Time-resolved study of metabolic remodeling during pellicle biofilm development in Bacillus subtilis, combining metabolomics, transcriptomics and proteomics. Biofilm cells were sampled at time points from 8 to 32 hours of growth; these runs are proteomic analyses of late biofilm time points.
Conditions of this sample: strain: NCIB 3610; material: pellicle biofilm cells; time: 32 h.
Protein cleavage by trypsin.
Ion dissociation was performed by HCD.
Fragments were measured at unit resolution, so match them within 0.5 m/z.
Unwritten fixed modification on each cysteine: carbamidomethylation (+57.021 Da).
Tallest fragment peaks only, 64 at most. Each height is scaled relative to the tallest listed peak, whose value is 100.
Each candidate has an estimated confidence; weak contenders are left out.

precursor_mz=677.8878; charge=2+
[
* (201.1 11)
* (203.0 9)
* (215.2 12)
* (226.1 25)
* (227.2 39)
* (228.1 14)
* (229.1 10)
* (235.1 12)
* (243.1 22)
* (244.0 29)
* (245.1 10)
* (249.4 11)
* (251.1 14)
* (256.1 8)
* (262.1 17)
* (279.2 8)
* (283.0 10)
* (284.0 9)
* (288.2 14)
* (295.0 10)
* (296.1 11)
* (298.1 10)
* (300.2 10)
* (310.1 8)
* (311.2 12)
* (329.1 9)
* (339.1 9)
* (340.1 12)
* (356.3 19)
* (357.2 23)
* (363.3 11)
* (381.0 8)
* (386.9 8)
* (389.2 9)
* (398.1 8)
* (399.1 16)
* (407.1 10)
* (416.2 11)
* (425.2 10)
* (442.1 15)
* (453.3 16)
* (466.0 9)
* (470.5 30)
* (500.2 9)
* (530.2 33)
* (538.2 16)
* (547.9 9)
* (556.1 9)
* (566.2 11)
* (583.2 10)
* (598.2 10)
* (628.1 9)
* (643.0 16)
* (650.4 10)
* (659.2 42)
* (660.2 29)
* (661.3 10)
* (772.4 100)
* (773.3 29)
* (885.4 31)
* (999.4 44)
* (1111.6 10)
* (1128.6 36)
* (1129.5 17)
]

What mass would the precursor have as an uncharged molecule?
1353.761 Da, the result of (m/z minus 1.00728) times 2.

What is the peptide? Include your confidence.
LLENILENQIR
Probability correct: 99%

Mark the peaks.
772.4 is y6 | 999.4 is y8 | 659.2 is y5 | 227.2 is b2 | 1128.6 is y9 | 530.2 is y4 | 885.4 is y7 | 773.3 is y6 isotope | 356.3 is b3 | 1129.5 is y9 isotope | 453.3 is b4-NH3 | 399.1 is y3-NH3 | 288.2 is y2 | 416.2 is y3 | 566.2 is b5-NH3 | 583.2 is b5 | 500.2 is y8 2+ | 386.9 is y6 2+ | 398.1 is y3-H2O